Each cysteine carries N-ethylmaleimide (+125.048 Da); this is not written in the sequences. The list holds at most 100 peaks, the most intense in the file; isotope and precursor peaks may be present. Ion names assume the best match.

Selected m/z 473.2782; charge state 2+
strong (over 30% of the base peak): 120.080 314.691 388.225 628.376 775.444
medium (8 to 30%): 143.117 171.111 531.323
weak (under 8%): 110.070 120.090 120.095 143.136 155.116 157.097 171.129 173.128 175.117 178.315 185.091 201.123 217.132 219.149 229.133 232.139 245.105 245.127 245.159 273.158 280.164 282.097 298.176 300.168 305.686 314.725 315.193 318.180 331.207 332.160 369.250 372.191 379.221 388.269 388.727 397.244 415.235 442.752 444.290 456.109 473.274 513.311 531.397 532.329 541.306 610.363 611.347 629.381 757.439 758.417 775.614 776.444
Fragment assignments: no ion series assigned
Candidates: unassigned

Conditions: Species in the dataset: Yarrowia lipolytica and Rhodotorula toruloides. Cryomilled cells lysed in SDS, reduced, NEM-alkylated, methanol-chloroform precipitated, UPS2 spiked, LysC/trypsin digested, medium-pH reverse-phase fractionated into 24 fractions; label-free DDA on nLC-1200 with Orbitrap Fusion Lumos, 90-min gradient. Conditions of this sample: strain: IFO0880; material: cells; method: label-free data-dependent acquisition, Orbitrap Fusion Lumos. Proteins were digested with trypsin. The fragments were produced by HCD.